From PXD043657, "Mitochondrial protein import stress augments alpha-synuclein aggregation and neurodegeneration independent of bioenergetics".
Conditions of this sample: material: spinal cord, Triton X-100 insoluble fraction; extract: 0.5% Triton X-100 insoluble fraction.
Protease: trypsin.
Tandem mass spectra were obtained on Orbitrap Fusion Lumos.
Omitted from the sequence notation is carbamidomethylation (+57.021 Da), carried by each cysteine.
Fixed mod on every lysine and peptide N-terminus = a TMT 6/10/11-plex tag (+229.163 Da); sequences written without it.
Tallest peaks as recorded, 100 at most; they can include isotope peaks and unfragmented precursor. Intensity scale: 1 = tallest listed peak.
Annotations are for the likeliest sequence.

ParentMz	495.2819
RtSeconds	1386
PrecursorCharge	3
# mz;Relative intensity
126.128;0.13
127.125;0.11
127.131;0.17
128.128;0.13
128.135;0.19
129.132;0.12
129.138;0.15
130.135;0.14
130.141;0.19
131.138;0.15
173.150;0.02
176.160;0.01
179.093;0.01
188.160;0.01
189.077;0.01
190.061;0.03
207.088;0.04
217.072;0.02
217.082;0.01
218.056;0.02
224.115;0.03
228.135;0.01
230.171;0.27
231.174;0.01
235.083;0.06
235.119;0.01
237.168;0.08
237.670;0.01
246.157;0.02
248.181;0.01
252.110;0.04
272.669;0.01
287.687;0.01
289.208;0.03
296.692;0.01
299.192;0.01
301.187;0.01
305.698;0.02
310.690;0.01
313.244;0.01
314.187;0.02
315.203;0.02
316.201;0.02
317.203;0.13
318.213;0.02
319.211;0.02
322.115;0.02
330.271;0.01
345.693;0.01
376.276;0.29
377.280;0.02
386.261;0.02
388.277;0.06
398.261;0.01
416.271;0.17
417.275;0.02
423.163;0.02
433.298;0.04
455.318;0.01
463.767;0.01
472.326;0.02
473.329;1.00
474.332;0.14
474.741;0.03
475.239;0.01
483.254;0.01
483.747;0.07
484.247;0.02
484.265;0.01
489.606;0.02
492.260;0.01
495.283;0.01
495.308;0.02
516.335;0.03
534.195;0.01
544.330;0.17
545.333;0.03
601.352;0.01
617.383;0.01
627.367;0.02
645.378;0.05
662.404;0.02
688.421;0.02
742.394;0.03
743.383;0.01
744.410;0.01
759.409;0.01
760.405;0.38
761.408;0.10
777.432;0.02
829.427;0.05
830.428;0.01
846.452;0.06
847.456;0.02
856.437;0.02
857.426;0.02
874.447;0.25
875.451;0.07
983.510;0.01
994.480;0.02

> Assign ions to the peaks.
376.276 y1 +K; 473.329 y2 +P; 237.168 y2++; 305.698 y3++ +H; 317.203 b1 +S; 416.271 b2 +V; 544.330 b3 +Q; 645.378 b4 +T; 760.405 b5 +D; 874.447 b6 +N; 455.318 y2-H2O; 398.261 b2-H2O; 627.367 b4-H2O; 742.394 b5-H2O; 743.383 b5-NH3; 856.437 b6-H2O; 857.426 b6-NH3; 994.480 b7-NH3; 289.208 a1; 388.277 a2; 516.335 a3; 617.383 a4; 846.452 a6; 489.606 precursor-NH3+++; 495.283 precursor+++; 217.082 int. TD; 224.115 int. NH-CO; 228.135 int. VQ; 235.119 int. HP; 252.110 int. NH; 230.171 whole tag; 126.128 tag reporter; 127.125 tag reporter; 127.131 tag reporter; 128.128 tag reporter; 128.135 tag reporter; 129.132 tag reporter; 129.138 tag reporter; 130.135 tag reporter; 130.141 tag reporter; 131.138 tag reporter; 231.174 whole tag isotope; 237.670 y2++ isotope; 377.280 y1 isotope; 417.275 b2 isotope; 474.332 y2 isotope; 545.333 b3 isotope; 761.408 b5 isotope; 847.456 a6 isotope; 875.451 b6 isotope

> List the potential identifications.
1) SVQTDNHPK	99%

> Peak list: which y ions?
y1, y2 and y3.

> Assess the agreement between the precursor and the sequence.
The error is +2.8 ppm relative to the theoretical m/z of 495.2805.

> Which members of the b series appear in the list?
b1, b2, b3, b4, b5 and b6.

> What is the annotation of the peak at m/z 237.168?
The peak at m/z 237.168 comes from y2++, that is, the last 2 residues (PK), charge 2+.